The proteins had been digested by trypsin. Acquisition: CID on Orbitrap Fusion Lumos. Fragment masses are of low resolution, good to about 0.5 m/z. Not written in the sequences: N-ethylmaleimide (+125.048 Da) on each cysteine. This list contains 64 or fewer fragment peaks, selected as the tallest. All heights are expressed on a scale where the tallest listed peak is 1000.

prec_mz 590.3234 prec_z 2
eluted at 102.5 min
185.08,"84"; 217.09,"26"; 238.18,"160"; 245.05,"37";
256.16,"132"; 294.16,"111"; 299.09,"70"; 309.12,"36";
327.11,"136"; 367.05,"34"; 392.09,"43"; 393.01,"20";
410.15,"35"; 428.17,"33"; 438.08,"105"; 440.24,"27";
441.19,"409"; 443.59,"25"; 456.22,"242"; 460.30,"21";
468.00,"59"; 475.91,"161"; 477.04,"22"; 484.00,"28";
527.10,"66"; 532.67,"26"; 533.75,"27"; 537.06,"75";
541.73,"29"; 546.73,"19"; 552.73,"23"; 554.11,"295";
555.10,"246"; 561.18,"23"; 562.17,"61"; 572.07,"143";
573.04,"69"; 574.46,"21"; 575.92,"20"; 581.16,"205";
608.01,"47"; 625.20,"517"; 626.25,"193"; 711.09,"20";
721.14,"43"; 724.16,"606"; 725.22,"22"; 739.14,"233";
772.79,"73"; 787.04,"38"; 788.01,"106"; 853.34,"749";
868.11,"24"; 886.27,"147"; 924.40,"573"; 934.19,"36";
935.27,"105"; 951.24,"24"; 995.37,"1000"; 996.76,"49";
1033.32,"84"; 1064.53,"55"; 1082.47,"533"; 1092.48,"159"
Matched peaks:
  995.37 y9
  853.34 y7
  724.16 y6
  924.40 y8
  1082.47 y10
  625.20 y5
  441.19 y3
  554.11 y4
  456.22 b5
  739.14 b8
  581.16 p-H2O^2
  238.18 b3-H2O
  886.27 b9
  327.11 b4
  256.16 b3
  294.16 y2
  438.08 b5-H2O
  185.08 b2
  1033.32 b10
  299.09 a4
  1064.53 y10-H2O
  721.14 b8-H2O
  309.12 b4-H2O
  428.17 a5
  541.73 y10^2
  725.22 y6 isotope
Sequence: PSAAEVAIFFK, probability 0.99
Calculated monoisotopic mass: 1178.6336 Da | Precursor mass error: -1.1 ppm | Intensity explained: 75% | Residues the ladder does not order: none